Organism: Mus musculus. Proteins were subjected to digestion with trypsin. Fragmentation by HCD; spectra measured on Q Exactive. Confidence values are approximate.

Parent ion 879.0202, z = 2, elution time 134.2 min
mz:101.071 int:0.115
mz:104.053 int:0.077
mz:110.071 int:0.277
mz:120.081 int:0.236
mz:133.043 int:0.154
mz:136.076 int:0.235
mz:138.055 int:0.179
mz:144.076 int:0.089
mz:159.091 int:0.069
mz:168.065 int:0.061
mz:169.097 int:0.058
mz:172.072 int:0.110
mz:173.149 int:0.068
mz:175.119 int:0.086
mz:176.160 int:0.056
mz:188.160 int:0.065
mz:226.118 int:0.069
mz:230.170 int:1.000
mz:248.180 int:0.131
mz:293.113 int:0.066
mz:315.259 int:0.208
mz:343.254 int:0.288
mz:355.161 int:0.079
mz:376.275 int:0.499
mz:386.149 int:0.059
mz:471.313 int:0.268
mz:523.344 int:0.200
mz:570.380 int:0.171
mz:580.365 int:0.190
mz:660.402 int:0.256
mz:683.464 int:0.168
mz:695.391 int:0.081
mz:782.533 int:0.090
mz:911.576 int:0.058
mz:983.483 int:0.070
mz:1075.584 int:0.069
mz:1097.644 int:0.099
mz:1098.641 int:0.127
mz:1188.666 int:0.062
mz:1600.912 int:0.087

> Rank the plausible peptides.
[TMT6plex]-IQVLVEADHFK[TMT6plex]
Probability correct: 99%

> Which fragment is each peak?
230.17: tag ion, 376.28: y1, 343.25: b1, 110.07: imm(H), 471.31: b2, 660.40: y3, 120.08: imm(F), 315.26: a1, 523.34: y2, 570.38: b3, 683.46: b4, 1098.64: b8 isotope, 101.07: imm(Q), 1097.64: b8, 782.53: b5, 911.58: b6

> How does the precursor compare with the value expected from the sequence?
Calculated m/z 879.0217 implies an error of -1.7 ppm.

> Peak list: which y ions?
y1, y2 and y3.

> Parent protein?
Galectin-3 (Lgals3, P16110), residues 214 to 224.

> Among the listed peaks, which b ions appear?
b1, b2, b3, b4, b5, b6 and b8.